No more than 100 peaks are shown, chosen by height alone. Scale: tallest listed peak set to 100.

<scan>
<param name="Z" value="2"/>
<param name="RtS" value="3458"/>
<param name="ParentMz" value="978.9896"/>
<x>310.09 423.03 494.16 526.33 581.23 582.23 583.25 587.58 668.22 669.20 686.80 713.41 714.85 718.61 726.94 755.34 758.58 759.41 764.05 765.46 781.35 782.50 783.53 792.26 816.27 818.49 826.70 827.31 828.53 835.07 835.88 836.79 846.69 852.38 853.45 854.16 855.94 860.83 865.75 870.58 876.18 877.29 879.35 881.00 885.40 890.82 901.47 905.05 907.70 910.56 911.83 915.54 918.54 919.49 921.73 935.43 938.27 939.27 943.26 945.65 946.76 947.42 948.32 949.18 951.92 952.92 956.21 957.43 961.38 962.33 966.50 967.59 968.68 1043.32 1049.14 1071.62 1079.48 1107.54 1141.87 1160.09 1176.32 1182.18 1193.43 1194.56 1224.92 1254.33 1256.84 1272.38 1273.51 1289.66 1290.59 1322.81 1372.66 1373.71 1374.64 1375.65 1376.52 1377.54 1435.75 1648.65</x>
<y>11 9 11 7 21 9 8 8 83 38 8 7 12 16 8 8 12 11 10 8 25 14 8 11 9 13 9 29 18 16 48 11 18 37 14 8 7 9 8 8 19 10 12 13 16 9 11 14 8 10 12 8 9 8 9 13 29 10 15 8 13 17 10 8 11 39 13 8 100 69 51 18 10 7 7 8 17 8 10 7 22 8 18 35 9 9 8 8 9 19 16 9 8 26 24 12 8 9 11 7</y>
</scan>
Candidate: STVSM(+15.99)NQNLNAISSAIYK [high, 99%]
Mods: oxidation on M5
Monoisotopic mass: 1955.9622 Da
Precursor error: +1.2 ppm
Matched intensity: 33%
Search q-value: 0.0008
Protein match: C-type LECtin (hrg-11.3, G5ECR0)
Residues: 391-408
Taxon: Caenorhabditis elegans
Fragment ions: 310.09 = y2 | 423.03 = y3 | 494.16 = y4 | 581.23 = y5 | 582.23 = y5 iso1 | 668.22 = y6 | 669.20 = y6 iso1 | 781.35 = y7 | 782.50 = y7 iso1 | 835.88 = y15++ | 852.38 = y8 | 853.45 = y8 iso1 | 935.43 = y17++ | 966.50 = y9 | 967.59 = y9 iso1 | 1079.48 = y10 | 1176.32 = b11 | 1193.43 = y11 | 1272.38 = b12-NH3 | 1289.66 = b12 | 1290.59 = b12 iso1 | 1435.75 = y13

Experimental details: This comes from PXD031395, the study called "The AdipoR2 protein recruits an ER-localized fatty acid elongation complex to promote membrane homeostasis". The study's record names Caenorhabditis elegans and Homo sapiens. Sample details: material: whole worms; genotype: HA::PAQR-2 (endogenous tag); extract: anti-HA immunoprecipitate; method: Orbitrap Fusion, CID ion trap. The sample was digested using trypsin. MS/MS fragmentation: CID. Fragments were measured at unit resolution, so match them within 0.5 m/z.